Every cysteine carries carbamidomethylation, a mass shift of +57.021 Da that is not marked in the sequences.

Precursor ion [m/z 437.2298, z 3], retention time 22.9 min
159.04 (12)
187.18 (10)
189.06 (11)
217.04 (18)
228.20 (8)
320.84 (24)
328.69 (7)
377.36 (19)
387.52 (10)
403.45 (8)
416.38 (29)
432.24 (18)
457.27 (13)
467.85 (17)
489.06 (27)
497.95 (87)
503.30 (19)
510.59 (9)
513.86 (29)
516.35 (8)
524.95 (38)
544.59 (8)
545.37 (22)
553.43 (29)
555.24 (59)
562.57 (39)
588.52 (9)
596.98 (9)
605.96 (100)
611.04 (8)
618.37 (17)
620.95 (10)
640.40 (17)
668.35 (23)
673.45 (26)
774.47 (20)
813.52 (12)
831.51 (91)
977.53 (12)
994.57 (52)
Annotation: {"432.24": "y_3", "545.37": "y_4", "673.45": "y_5", "774.47": "y_6", "831.51": "y_7", "416.38": "y_7^2+", "994.57": "y_8", "497.95": "y_8^2+", "562.57": "y_9^2+", "605.96": "y_10^2+", "187.18": "b_2", "813.52": "y_7-H2O", "977.53": "y_8-NH3", "553.43": "y_9-H2O^2+", "596.98": "y_10-H2O^2+"}
Hits:
  VSEYGTQLREK	99%
Modifications: none
Molecular formula: C56H92N16O20
Mass error: +0.1 ppm
Explained intensity: 56%
Backbone bonds with an ion: 8 of 10
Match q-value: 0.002
Neutral mass: 1308.668 Da
Order not shown by the fragments: R9-K11

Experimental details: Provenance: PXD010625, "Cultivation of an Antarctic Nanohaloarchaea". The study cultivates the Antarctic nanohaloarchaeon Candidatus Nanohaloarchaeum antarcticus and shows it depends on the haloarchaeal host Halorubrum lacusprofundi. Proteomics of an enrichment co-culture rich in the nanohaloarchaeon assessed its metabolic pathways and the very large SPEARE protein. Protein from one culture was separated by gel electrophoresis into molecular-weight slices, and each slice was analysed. Sample conditions: run type: fraction series; organism: Candidatus Nanohaloarchaeum antarcticus with Halorubrum lacusprofundi (enrichment co-culture); material: cells (whole cell protein extract); extract: SDS-PAGE gel slice, in-gel trypsin digest; fraction: gel slice below 52 kDa. Proteolysis: trypsin. Mass spectrometer: Orbitrap Fusion Lumos. Fragments were measured at unit resolution, so match them within 0.5 m/z.